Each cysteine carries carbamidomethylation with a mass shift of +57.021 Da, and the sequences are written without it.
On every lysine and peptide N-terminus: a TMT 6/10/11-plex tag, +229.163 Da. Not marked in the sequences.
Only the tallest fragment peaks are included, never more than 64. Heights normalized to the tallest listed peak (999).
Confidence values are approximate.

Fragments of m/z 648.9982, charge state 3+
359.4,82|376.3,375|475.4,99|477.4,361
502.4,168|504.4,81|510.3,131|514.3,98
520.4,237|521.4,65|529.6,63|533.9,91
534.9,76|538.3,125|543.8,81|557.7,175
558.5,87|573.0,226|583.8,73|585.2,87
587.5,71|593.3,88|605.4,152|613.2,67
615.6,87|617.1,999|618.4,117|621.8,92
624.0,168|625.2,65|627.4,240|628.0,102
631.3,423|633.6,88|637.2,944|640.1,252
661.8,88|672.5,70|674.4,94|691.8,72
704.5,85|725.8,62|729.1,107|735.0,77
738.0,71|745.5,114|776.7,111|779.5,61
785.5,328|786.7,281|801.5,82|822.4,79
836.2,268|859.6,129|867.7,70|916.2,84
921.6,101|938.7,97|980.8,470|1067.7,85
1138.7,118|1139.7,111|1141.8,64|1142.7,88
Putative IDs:
  TLETANCM(ox)SSQTK: 99%
Elemental formula: C73[13C]8H139N19[15N]2O29S2
Share of listed intensity explained: 24%
Cleavages seen: 8 of 12
Taxon: Homo sapiens
Observed mass: 1943.973 Da
Order not shown by the fragments: T1-T4
Annotation: 376.3 is y1, 477.4 is y2, 510.3 is b7++, 543.8 is y7++, 583.8 is b8++, 587.5 is y3-H2O, 605.4 is y3, 618.4 is b9-H2O++, 627.4 is b9++ or y9-H2O++, 661.8 is b10-H2O++, 674.4 is b4, 735.0 is b11++, 745.5 is b5, 779.5 is y5, 785.5 is b12++, 859.6 is b6

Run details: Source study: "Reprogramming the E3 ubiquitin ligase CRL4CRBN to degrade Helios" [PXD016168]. Sample: Homo sapiens. Experimental condition: run type: fraction series; strain: Jurkat; material: cells; health: T-cell acute lymphoblastic leukemia cell line; time: 4 hours; tmt channels: vehicle (DMSO) x3, ALV1 1 µM, ALV2 1 µM; fraction: 20. Digestion: trypsin. Note that the data were acquired on Orbitrap Fusion Lumos with CID fragmentation. Fragment masses are of low resolution, good to about 0.5 m/z.